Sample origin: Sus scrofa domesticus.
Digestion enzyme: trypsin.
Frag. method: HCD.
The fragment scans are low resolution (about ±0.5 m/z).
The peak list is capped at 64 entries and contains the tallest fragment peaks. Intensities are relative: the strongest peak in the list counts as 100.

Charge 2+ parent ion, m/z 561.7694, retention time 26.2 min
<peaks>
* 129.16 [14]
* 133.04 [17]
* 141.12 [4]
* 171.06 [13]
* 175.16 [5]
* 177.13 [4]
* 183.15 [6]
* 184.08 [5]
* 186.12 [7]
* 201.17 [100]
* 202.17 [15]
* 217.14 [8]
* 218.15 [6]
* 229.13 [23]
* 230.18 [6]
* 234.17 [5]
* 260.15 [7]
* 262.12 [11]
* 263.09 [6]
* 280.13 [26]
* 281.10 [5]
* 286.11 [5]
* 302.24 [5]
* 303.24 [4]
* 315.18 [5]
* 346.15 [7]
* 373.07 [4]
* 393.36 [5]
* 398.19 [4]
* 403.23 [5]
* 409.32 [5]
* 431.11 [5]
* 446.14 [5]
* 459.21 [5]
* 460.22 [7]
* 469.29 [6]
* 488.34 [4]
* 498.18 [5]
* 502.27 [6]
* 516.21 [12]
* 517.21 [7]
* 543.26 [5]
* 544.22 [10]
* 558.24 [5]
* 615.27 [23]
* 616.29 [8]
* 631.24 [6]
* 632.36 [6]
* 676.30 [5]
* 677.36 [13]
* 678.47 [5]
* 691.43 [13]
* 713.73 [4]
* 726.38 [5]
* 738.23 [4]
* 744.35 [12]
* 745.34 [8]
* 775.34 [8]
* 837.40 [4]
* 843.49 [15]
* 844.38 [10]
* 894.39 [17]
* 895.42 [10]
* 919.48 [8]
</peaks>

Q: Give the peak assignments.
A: y2 +C(cam)T 280.13; y6 677.36; y7 +C(cam) 837.40; y8 +G 894.39; b2 +DL 229.13; b3 +G 286.11; b4 +C(cam) 446.14; b6 +GK 631.24; b7 +I 744.35; b8 +V 843.49; y2-18 262.12; b7-18 726.38; a2 201.17; y6 13C 678.47; b8 13C 844.38; y8 13C 895.42

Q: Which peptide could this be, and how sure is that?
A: DLGC(cam)GKIVC(cam)T, near certain, 99%

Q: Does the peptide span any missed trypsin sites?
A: 1 in total, after K6.

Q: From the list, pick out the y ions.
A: y2, y6, y7 and y8.